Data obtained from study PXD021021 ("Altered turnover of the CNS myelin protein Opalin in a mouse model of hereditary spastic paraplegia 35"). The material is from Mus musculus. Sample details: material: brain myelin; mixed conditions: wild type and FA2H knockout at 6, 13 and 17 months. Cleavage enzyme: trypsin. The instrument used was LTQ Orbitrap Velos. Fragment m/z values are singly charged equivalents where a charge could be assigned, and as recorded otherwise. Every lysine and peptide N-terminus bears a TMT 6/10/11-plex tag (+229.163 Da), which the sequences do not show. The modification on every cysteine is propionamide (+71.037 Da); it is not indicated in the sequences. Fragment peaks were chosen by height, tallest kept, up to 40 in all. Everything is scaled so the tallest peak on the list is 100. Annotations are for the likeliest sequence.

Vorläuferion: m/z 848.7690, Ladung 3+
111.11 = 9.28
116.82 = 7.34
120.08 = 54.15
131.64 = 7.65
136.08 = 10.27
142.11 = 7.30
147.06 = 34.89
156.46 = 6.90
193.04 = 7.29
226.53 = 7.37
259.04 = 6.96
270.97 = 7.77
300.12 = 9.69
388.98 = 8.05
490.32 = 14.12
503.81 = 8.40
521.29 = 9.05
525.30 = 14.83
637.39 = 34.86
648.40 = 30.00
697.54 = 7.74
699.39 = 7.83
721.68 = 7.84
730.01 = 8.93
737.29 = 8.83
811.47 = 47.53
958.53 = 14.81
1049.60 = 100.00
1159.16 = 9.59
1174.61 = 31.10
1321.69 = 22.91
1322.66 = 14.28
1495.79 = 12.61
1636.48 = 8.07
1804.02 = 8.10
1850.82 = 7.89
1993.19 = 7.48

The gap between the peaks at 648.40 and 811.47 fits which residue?
Observed difference: 163.07. Matching residue: tyrosine (Y). Residue mass: 163.06.

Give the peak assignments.
490.32 is y2; 637.39 is y3; 1049.60 is y7; 525.30 is y7++; 648.40 is b4; 811.47 is b5; 958.53 is b6; 1174.61 is b8; 1321.69 is b9; 300.12 is int. PDS; 120.08 is imm(F); 136.08 is imm(Y)

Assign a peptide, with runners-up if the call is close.
AAYIYFTDFCPDSLFNK
Reliability: 0.99

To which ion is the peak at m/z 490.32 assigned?
m/z 490.32 is due to y2, that is, the last 2 residues (NK), charge 1+.

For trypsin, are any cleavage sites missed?
No missed sites.

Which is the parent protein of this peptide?
Syntaxin-binding protein 3 (Stxbp3, Q60770), residues 105 to 121 (shared; other genes: 1).

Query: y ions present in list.
y2, y3 and y7.